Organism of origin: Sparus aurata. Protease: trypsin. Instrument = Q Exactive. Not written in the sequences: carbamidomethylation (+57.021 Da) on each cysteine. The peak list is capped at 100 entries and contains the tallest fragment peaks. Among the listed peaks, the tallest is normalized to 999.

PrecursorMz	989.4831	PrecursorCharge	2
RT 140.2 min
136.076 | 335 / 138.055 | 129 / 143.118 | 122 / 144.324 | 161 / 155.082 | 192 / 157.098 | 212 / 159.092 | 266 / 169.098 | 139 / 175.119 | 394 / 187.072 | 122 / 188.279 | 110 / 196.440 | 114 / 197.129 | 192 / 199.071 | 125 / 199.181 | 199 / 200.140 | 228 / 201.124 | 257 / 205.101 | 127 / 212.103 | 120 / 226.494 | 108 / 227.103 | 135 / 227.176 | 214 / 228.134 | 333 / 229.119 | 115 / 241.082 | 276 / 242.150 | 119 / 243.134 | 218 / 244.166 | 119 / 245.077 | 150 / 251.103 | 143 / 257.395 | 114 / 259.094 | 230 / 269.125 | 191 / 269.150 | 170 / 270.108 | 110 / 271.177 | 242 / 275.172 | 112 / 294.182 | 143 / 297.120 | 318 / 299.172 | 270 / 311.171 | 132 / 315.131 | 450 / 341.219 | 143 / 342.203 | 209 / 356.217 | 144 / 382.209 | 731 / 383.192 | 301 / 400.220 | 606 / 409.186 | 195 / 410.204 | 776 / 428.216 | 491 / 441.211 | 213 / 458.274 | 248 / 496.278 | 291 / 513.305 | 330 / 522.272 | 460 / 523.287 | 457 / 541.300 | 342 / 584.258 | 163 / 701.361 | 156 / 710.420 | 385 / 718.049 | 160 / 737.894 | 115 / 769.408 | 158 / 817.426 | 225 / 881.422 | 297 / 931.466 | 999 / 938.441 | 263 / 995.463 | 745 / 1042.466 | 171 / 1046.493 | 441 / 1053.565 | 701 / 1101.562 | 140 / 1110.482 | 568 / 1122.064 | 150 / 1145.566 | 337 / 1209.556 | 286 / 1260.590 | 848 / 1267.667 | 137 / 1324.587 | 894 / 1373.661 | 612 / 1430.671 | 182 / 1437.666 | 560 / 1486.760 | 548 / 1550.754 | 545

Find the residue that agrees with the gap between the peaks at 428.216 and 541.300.
The gap equals 113.084 and corresponds to leucine or isoleucine (L/I), which has a residue mass of 113.084.

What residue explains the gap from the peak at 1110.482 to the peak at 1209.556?
Subtraction gives 99.074, which matches the residue mass of valine (V) (99.068).

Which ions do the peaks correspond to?
931.47 → y9-CH4SO
1324.59 → y12
1260.59 → y12-CH4SO
410.20 → b5-H2O
995.46 → y9
400.22 → a5
1110.48 → y10
1437.67 → y13
1486.76 → y14-CH4SO
1550.75 → y14
428.22 → b5
522.27 → y4
523.29 → b6-H2O
315.13 → b4
1046.49 → y10-CH4SO
175.12 → y1
541.30 → b6
1145.57 → y11-CH4SO
228.13 → GGI internal
513.31 → a6
297.12 → b4-H2O
881.42 → y7
1209.56 → y11
299.17 → AGGI internal
938.44 → y8
458.27 → y4-CH4SO
817.43 → y7-CH4SO
342.20 → LLD internal
409.19 → y3
769.41 → b8
341.22 → GGIL internal
212.10 → GGP internal

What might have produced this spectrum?
EAGGILLDVDGGPFDLM(+15.99)SR (secure, 99%)